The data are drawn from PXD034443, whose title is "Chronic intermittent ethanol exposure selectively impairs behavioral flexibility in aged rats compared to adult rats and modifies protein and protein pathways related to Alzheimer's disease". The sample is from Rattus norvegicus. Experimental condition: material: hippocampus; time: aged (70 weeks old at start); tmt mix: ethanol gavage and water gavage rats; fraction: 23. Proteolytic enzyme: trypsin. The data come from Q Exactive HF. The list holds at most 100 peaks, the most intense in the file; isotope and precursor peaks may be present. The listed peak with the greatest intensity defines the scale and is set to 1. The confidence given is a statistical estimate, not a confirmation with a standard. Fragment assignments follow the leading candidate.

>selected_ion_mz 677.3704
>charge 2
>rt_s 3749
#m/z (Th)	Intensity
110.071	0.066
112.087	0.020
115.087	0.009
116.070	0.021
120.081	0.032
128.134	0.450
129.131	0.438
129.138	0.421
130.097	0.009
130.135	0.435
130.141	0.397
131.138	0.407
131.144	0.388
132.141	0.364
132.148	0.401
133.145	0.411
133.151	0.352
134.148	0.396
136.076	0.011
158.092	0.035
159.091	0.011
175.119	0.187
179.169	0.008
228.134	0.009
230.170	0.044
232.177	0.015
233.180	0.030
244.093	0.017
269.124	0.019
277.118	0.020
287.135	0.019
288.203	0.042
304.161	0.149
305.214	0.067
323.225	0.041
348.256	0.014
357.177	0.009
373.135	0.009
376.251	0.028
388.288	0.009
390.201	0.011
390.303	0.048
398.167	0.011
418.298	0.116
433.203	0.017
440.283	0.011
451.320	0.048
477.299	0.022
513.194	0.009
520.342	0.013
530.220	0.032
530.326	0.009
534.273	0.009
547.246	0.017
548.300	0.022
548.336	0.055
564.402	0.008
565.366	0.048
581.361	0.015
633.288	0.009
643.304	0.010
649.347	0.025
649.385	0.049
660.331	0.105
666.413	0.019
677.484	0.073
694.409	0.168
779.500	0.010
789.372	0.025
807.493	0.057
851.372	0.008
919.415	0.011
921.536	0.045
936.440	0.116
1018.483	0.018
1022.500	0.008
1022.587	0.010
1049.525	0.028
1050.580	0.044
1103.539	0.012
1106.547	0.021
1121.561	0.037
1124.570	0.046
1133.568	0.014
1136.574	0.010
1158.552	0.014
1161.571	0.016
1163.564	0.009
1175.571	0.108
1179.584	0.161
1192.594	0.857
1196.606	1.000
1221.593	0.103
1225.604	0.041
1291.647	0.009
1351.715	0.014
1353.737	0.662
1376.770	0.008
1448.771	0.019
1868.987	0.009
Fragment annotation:
- 175.119: y1
- 304.161: y2
- 433.203: y3
- 547.246: y4
- 660.331: y5
- 789.372: y6
- 936.440: y7
- 418.298: b1
- 565.366: b2
- 694.409: b3
- 807.493: b4
- 921.536: b5
- 1050.580: b6
- 158.092: y1-NH3
- 287.135: y2-NH3
- 530.220: y4-NH3
- 643.304: y5-NH3
- 919.415: y7-NH3
- 390.303: a1
- 666.413: a3
- 779.500: a4
- 1022.587: a6
- 1353.737: precursor
- 357.177: int. EIN
- 373.135: int. NEE
- 390.201: int. FEI
- 112.087: imm R-NH3
- 120.081: imm F
- 305.214: intact tag
- 128.134: reporter ion
- 129.131: reporter ion
- 129.138: reporter ion
- 130.135: reporter ion
- 130.141: reporter ion
- 131.138: reporter ion
- 131.144: reporter ion
- 132.141: reporter ion
- 132.148: reporter ion
- 133.145: reporter ion
- 133.151: reporter ion
- 134.148: reporter ion
Best candidate: (+304.21)-IFEINEER (confidence 0.99)
Theoretical neutral mass: 1352.7261 Da
Precursor mass error: +0.1 ppm
Matched intensity: 67%
Bond coverage: 7 of 7
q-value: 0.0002
Protein: Melanoma inhibitory activity protein 2 (Mia2, A0A8I5ZSK4)
Taxon: Rattus norvegicus
Stretches of unproven order: none